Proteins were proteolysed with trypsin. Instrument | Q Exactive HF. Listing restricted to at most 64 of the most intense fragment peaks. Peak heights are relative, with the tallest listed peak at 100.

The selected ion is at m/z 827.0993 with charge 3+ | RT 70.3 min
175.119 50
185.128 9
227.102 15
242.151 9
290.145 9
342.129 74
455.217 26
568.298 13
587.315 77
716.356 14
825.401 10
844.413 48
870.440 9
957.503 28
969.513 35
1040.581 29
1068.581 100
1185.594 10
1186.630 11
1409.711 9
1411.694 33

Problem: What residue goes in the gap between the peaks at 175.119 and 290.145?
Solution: The match is aspartate (D): gap 115.026, residue mass 115.027.

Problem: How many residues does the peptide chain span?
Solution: It has 23 residues.

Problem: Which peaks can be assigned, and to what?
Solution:
175.119 y1
290.145 y2
587.315 y5
716.356 y6
844.413 y7
957.503 y8
1185.594 y10
1411.694 y12
185.128 b2
870.440 b9
969.513 b10
1068.581 b11
1409.711 b14
1040.581 a11
227.102 internal PE
242.151 internal LQ
342.129 internal PED
568.298 internal PEDLL

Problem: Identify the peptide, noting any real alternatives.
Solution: IANAADRGTVVPEDLLQEPSIDR [99%]

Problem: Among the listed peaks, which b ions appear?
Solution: b2, b9, b10, b11 and b14.

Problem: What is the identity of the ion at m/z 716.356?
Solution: m/z 716.356 corresponds to y6, i.e. the last 6 residues (EPSIDR), charge 1+.

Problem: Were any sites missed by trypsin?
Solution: Missed cleavages: 1; C-terminal to R7.